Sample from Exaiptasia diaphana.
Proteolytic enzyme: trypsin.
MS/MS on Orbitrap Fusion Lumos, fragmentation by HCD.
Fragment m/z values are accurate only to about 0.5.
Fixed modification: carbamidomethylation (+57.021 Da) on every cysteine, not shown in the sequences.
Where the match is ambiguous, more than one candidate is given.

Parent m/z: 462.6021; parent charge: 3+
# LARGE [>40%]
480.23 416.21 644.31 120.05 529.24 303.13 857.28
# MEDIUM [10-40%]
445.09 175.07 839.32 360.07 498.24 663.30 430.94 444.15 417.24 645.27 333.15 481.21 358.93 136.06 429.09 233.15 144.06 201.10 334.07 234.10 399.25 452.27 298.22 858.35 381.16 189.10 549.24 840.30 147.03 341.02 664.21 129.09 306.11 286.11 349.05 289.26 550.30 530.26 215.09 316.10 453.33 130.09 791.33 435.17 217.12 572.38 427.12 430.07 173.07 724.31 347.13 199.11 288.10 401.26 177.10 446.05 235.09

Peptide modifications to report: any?
No.

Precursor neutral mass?
The expression (m/z − 1.00728) × 3 evaluates to 1384.784 Da.

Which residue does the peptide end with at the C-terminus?
It is arginine (R).

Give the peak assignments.
175.07 = y1 +R, 303.13 = y2 +Q, 416.21 = y3 +L, 529.24 = y4 +L, 644.31 = y5 +D, 791.33 = y6 +F, 445.09 = y7(2+) +P, 572.38 = y9(2+) +RV, 498.24 = b4, 298.22 = b5(2+) +P, 857.28 = b7 +FD, 429.09 = b7(2+), 286.11 = y2-NH3, 381.16 = b3-H2O, 480.23 = b4-H2O, 289.26 = b5-H2O(2+), 724.31 = b6-H2O, 215.09 = a2, 120.05 = imm F, 417.24 = y3 iso1, 530.26 = y4 iso1, 645.27 = y5 iso1, 858.35 = b7 iso1

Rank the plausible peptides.
* ELRVPFDLLQR (very high, 99%)

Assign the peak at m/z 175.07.
The peak at m/z 175.07 is assigned to y1, which represents the last residue (R), charge 1+.

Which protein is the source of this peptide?
pyridoxal 5'-phosphate synthase (glutamine hydrolyzing) (A0A913XTY1), residues 295 to 305.

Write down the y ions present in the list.
y1, y2, y3, y4, y5, y6, y7 and y9.

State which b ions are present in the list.
b4, b5 and b7.